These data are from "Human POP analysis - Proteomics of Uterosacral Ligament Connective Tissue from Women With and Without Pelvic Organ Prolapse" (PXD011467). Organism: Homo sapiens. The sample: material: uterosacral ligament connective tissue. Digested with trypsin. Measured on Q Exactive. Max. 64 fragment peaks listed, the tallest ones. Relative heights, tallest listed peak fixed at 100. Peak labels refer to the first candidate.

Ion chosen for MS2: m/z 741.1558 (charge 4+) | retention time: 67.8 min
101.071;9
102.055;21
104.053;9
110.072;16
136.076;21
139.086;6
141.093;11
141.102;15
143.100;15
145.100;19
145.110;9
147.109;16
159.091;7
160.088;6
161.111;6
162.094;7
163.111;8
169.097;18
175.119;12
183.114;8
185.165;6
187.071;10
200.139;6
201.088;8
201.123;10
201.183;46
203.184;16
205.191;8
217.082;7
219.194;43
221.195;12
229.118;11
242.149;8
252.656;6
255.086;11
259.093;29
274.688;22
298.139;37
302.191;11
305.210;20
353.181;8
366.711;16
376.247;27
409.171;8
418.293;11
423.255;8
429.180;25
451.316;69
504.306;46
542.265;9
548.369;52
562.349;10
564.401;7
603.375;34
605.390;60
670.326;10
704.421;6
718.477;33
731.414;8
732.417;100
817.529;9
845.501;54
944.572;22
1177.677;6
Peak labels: 451.32 y1 +K[+304.2054] | 548.37 y2 +P | 274.69 y2²⁺ | 605.39 y3 +G | 718.48 y4 +L | 376.25 b1 +[+304.2054]-A | 504.31 b2 +Q | 603.38 b3 +V | 732.42 b4 +E | 845.50 b5 +I | 944.57 b6 +V | 704.42 a4 | 141.10 int PA-CO | 169.10 int PA | 183.11 int VT-H2O | 187.07 int GE | 201.09 int AE | 201.12 int VT | 217.08 int TD | 229.12 int VE | 242.15 int IQ | 259.09 int EE | 298.14 int EPA | 429.18 int PAEM | 542.27 int PAEMI | 101.07 imm(Q) | 102.06 imm(E) | 104.05 imm(M) | 305.21 cleaved tag
Likeliest peptide: [+304.2054]-AQVEIVTDGEEPAEMIQVLGPK[+304.2054]
Match confidence: 0.99
Molecular formula: C116[13C]14H217N31[15N]2O42S
Calculated mass: 2960.5990 Da
Precursor mass error: -1.7 ppm
Protein match: Macrophage-capping protein (CAPG, P40121)
Location: 206-227
Neutral mass: 2960.594 Da
Residues whose order the peaks leave open: T7-V18